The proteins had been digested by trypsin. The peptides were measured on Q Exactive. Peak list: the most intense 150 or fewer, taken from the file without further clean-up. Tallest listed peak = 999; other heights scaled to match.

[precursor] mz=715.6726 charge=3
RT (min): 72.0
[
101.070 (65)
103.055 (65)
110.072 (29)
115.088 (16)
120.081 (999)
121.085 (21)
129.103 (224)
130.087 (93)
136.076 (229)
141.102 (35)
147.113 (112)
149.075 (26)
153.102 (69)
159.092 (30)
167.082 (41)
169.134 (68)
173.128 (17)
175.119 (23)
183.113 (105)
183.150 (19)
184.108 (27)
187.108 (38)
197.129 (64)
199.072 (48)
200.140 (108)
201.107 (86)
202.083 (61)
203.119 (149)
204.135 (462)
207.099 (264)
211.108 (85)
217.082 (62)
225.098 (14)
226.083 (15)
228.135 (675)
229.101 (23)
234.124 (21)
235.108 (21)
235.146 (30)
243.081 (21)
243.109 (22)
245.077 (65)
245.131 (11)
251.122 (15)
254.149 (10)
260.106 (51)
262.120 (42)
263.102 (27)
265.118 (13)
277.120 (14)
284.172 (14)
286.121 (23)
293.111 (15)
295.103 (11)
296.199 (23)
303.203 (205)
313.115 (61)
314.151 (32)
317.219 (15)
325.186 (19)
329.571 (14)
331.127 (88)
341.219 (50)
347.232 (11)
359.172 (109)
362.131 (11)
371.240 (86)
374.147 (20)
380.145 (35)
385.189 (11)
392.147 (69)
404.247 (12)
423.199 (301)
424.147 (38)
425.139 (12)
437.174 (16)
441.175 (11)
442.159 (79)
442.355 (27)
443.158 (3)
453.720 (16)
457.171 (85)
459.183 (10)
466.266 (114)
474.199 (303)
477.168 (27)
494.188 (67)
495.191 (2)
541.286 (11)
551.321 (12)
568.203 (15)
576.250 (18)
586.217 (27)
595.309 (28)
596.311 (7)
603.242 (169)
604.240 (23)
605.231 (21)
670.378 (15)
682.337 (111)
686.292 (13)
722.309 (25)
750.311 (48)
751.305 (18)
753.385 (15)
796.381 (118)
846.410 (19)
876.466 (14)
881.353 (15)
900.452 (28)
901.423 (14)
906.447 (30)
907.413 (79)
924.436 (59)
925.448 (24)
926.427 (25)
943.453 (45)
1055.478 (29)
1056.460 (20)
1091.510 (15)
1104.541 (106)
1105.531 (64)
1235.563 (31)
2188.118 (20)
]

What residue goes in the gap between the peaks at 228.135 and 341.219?
The peaks are 113.084 apart, matching leucine or isoleucine (L/I) with residue mass 113.084.

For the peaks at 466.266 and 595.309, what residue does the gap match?
Gap of 129.043 observed, consistent with residue mass 129.043 for glutamate (E).

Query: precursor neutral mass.
Taking the proton mass 1.00728 off the m/z and then multiplying by 3 gives 2143.996 Da.

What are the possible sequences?
INIPNFDEFMQNSEYVGK
Probability correct: 99%

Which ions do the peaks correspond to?
Imm-Q: 101.070
Imm-F: 120.081
Imm-F isotope: 121.085
y1-H2O: 129.103
y1-NH3: 130.087
Imm-Y: 136.076
y1: 147.113
y2-NH3: 187.108
internal SE-H2O: 199.072
a2: 200.140
internal NS: 202.083
y2: 204.135
b2-NH3: 211.108
internal SE: 217.082
b2: 228.135
internal NF-CO: 234.124
internal FD-CO: 235.108
internal QN: 243.109
internal DE: 245.077
internal MQ: 260.106
internal NF: 262.120
internal FD: 263.102
internal EY-CO: 265.118
internal EF: 277.120
internal EY: 293.111
y3: 303.203
internal NSE-H2O: 313.115
internal NIP: 325.186
internal NSE: 331.127
b3: 341.219
internal PNF: 359.172
internal MQN: 374.147
internal SEY: 380.145
internal FDE: 392.147
y8-H2O++: 453.720
internal QNSE: 459.183
y4: 466.266
internal PNFD: 474.199
internal NSEY: 494.188
internal NSEY isotope: 495.191
y5: 595.309
y5 isotope: 596.311
internal PNFDE: 603.242
internal PNFDE isotope: 604.240
y6: 682.337
internal PNFDEF: 750.311
y7: 796.381
y8-NH3: 907.413
y8: 924.436
b8-NH3: 926.427
b8: 943.453
y9: 1055.478
Further peaks fit a co-eluting peptide: VPMGFFSDFSLGK [z=2] - b2 197.129, y3 317.219, b4 385.189, y5 551.321, y8 900.452, y10 1104.541